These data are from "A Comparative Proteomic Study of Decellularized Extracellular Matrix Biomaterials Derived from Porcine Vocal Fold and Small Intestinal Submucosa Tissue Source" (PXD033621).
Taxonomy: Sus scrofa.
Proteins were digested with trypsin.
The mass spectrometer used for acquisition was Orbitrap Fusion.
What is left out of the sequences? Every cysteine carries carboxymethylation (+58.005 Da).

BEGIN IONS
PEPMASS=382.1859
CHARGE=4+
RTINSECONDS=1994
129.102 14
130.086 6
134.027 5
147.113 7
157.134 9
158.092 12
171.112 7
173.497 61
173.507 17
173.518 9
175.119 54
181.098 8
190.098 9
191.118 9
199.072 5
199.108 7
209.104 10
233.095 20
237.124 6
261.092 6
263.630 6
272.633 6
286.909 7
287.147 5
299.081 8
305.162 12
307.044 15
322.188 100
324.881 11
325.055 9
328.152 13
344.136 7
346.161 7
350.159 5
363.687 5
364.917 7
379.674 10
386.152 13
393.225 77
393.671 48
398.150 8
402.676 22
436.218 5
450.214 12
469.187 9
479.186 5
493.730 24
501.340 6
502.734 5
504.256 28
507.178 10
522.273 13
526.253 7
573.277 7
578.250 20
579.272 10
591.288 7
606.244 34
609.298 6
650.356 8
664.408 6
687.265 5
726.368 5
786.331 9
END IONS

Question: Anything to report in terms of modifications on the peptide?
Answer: No, none to report.

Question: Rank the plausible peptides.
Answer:
1) VCHAHPTLSEAFR	99%

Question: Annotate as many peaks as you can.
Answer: 322.19 is y2 | 393.23 is y3 | 175.12 is y1 | 393.67 is b7-H2O++ | 606.24 is b5 | 504.26 is y4-H2O | 493.73 is b9-H2O++ | 402.68 is b7++ | 233.10 is a2 | 578.25 is a5 | 305.16 is y2-NH3 | 450.21 is b8-H2O++ | 158.09 is y1-NH3 | 209.10 is int HA | 507.18 is int CHAH | 786.33 is b7-H2O | 469.19 is b4 | 299.08 is int CH | 398.15 is b3 | 181.10 is int PT-H2O | 171.11 is int PT-CO | 199.11 is int PT | 346.16 is int HAH | 591.29 is y5-H2O | 609.30 is y5 | 261.09 is b2 | 502.73 is b9++

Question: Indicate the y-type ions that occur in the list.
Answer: y1, y2, y3 and y5.

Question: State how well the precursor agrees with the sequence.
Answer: Error +0.1 ppm vs. calculated m/z 382.1859.

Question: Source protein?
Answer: Dihydrolipoyl dehydrogenase, mitochondrial (DLD, P09623), residues 483 to 495; the same sequence is also encoded elsewhere (other genes: 2).